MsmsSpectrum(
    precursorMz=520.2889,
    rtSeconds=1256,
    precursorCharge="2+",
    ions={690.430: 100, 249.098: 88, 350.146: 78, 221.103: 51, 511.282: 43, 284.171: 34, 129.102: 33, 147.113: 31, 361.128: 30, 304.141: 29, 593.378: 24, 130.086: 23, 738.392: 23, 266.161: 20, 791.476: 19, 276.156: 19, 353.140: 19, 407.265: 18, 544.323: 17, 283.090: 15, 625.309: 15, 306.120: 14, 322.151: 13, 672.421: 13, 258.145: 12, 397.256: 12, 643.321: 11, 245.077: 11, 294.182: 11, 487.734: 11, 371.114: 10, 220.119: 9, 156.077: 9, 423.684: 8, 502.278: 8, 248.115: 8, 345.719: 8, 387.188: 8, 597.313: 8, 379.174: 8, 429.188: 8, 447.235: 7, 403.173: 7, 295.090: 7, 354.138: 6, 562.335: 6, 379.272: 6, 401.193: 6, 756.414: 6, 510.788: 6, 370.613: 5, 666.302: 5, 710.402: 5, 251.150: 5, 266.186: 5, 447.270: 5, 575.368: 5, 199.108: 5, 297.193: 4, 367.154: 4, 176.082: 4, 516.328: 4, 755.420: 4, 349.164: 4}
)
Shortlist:
1) [-17.0265]-QHTPPVLHK (99%)
Modified residues: cyclisation to pyroglutamate on the N-terminus; Chemical formula: C48H74N14O12; Theoretical neutral mass: 1038.5611 Da; Mass error: +2.1 ppm; Share of listed intensity explained: 67%; Bonds covered: 6 of 8; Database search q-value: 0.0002; Neutral mass: 1038.563 Da
Peak assignments:
mz,ion
690.43,y6
249.10,b2
350.15,b3
221.10,a2
511.28,p-H2O++
284.17,y2
129.10,y1-H2O
147.11,y1
593.38,y5
130.09,y1-NH3
738.39,b7-H2O
266.16,y2-H2O
791.48,y7
407.27,PPVL internal
544.32,PPVLH internal
625.31,b6-H2O
322.15,a3
397.26,y3
643.32,b6
294.18,PPV internal
345.72,y6++
429.19,b4-H2O
447.24,b8++
251.15,LH internal
447.27,PVLH internal
199.11,TP internal
297.19,y5++

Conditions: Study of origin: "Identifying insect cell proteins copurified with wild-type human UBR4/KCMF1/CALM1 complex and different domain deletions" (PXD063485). Biological source: Trichoplusia ni. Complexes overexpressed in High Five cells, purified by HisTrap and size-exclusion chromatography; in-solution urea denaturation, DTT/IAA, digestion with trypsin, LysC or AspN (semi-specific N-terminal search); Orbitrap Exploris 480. Sample details: strain: High Five cells; material: purified recombinant human UBR4/KCMF1/CALM1 complex with copurified insect proteins; extract: HisTrap affinity and size-exclusion purification. Protease used: trypsin. Run on Orbitrap Exploris 480, fragmented with HCD.